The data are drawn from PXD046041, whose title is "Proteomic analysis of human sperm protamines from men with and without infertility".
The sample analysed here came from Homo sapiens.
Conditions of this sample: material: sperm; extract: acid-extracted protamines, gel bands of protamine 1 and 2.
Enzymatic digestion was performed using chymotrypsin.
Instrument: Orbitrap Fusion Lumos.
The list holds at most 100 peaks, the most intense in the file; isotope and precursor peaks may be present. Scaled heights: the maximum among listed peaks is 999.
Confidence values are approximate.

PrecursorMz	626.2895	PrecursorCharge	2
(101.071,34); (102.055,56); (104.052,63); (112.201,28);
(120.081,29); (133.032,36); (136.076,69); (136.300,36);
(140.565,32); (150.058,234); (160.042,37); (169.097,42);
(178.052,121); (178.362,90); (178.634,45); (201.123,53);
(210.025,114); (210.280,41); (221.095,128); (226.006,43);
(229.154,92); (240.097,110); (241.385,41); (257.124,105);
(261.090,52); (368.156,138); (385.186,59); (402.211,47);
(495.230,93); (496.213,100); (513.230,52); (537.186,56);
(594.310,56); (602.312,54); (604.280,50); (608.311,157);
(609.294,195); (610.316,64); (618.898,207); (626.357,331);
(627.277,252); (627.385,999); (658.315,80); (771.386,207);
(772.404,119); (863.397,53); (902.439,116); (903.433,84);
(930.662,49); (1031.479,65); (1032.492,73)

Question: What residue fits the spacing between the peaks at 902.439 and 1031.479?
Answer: The gap equals 129.040 and corresponds to glutamate (E), which has a residue mass of 129.043.

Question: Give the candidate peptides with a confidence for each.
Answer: {"KQNATDIMEAM": "99%"}

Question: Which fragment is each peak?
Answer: [(150.058, "y1"), (221.095, "y2"), (902.439, "b8"), (658.315, "b6"), (1031.479, "b9"), (104.052, "imm(M)"), (102.055, "imm(E)"), (101.071, "imm(Q)")]

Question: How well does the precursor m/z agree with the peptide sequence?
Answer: With a calculated m/z of 626.2890, the error comes to +0.7 ppm.